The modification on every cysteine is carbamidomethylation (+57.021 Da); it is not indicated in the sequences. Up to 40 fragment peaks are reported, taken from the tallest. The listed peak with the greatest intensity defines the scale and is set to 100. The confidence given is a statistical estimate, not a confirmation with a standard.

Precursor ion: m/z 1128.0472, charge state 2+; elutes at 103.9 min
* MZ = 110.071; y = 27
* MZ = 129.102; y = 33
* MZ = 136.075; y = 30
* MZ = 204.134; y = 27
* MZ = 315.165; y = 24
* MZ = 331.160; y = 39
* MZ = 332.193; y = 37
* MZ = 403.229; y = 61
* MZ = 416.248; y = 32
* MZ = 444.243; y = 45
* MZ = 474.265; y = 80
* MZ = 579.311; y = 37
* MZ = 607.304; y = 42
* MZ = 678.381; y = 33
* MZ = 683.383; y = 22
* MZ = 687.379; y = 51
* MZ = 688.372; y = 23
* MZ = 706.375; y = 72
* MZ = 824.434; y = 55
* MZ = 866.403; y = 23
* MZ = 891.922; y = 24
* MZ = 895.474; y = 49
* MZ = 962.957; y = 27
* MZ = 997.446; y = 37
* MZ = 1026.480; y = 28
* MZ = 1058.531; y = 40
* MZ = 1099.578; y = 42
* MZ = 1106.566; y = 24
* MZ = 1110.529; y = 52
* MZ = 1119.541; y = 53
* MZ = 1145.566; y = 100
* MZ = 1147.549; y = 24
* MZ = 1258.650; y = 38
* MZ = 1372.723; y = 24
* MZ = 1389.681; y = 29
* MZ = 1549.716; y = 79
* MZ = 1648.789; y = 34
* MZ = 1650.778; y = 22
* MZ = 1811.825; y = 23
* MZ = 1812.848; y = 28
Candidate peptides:
1) KSDIYVCMISYAHNVAAQGK	0.99
Chemical formula: C98H155N27O30S2 | Calculated monoisotopic mass: 2254.0875 Da | Precursor error: -3.4 ppm | Explained intensity: 83% | Bond coverage: 15 of 19 | Protein: Rab GDP dissociation inhibitor alpha (GDI1, P31150) | Protein positions: 329-348 | Organism: Homo sapiens | Neutral mass: 2254.080 Da | Residues whose order the peaks leave open: K1-D3, N14-V15, G19-K20
Peak identities: 110.07: imm(H); 129.10: y1-18; 136.08: imm(Y); 204.13: y2; 315.17: y3-17; 331.16: b3; 332.19: y3; 403.23: y4; 416.25: a4; 444.24: b4; 474.27: y5; 579.31: a5; 607.30: b5; 678.38: a6; 687.38: y7; 688.37: b6-18; 706.38: b6; 824.43: y8; 866.40: b7; 895.47: y9; 997.45: b8; 1026.48: b18(2+); 1058.53: y10; 1110.53: b9; 1119.54: precursor-17(2+); 1145.57: y11; 1258.65: y12; 1389.68: y13; 1549.72: y14; 1648.79: y15

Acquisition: The biological source of the sample is Homo sapiens. The sample: material: cultured cells; method: SILAC triplex (light, medium, heavy), Q Exactive HCD DDA; mixed cell types: embryonic stem cells, embryonic stem cell-derived MSC, bone marrow-derived MSC; extract: cytosolic protein fraction; fraction: 12. Proteolysis: trypsin. Ions fragmented via HCD.